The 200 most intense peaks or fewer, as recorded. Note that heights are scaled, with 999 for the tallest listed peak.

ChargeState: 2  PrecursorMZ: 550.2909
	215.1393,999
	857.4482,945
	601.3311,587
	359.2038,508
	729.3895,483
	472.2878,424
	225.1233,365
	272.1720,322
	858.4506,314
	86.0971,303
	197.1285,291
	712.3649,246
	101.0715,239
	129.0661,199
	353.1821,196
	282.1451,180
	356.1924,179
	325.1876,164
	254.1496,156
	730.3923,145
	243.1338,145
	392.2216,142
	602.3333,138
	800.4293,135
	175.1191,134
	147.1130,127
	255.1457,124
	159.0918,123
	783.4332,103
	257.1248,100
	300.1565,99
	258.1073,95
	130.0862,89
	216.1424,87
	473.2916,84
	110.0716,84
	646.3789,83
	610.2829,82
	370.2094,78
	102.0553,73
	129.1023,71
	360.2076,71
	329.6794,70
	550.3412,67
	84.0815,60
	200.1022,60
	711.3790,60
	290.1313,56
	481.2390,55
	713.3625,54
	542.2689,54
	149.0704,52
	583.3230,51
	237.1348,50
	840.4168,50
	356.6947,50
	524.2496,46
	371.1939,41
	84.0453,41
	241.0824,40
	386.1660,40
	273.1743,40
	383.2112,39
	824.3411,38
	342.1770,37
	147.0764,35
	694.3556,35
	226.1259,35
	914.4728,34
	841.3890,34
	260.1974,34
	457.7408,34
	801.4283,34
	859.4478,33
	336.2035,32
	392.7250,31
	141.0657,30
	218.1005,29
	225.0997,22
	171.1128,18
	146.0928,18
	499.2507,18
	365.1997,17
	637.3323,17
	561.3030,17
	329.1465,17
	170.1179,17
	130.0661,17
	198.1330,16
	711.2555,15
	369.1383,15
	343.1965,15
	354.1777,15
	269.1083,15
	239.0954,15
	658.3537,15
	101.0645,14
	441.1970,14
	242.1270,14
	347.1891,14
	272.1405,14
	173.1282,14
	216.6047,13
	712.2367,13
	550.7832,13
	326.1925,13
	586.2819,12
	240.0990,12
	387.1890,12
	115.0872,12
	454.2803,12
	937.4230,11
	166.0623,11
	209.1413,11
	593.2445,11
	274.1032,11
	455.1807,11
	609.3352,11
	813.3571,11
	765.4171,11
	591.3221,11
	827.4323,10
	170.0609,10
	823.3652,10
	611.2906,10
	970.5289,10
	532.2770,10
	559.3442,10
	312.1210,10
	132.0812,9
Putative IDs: {"ELGAQELSPR": 0.99}
Modifications: none; Theoretical neutral mass: 1098.5669 Da; Mass error: +0.3 ppm; Share of listed intensity explained: 75%; Cleavages seen: 9 of 9; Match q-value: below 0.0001; From protein: Sugar transporter sugar binding protein (FRAAL0960, Q0RS39); Residues whose order the peaks leave open: none
Matched peaks:
| m/z | ion |
|---|---|
| 84.05 | immonium E-H2O |
| 86.10 | immonium L/I |
| 101.07 | immonium Q |
| 102.06 | a1 |
| 129.07 | int. GA |
| 171.11 | int. LG |
| 175.12 | y1 |
| 200.10 | int. AQ |
| 215.14 | a2 |
| 216.14 | a2 iso1 |
| 225.12 | b2-H2O |
| 226.13 | b2-H2O iso1 |
| 240.10 | int. QE-H2O |
| 243.13 | b2 |
| 255.15 | y2-NH3 |
| 257.12 | int. GAQ |
| 258.11 | int. QE |
| 272.17 | y2 |
| 273.17 | y2 iso1 |
| 282.15 | b3-H2O |
| 300.16 | b3 |
| 329.15 | int. AQE |
| 342.18 | y3-NH3 |
| 343.20 | a4 |
| 353.18 | b4-H2O |
| 356.19 | y6-H2O 2+ |
| 356.69 | y6-H2O 2+ iso1 |
| 359.20 | y3 |
| 360.21 | y3 iso1 |
| 365.20 | y6 2+ |
| 370.21 | int. LGAQ |
| 371.19 | b4 |
| 386.17 | int. GAQE |
| 454.28 | y4-H2O |
| 472.29 | y4 |
| 473.29 | y4 iso1 |
| 481.24 | b5-H2O |
| 499.25 | b5 |
| 583.32 | y5-H2O |
| 601.33 | y5 |
| 602.33 | y5 iso1 |
| 610.28 | b6-H2O |
| 611.29 | b6-H2O iso1 |
| 711.38 | y6-H2O |
| 712.36 | y6-NH3 |
| 713.36 | y6-NH3 iso1 |
| 729.39 | y6 |
| 730.39 | y6 iso1 |
| 800.43 | y7 |
| 801.43 | y7 iso1 |
| 840.42 | y8-NH3 |
| 857.45 | y8 |
| 858.45 | y8 iso1 |
| 859.45 | y8 iso2 |
| 970.53 | y9 |

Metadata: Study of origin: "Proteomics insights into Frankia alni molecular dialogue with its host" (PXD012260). The sample was taken from Frankia alni ACN14a. The enzyme used for digestion was trypsin. Instrument of acquisition: Q Exactive.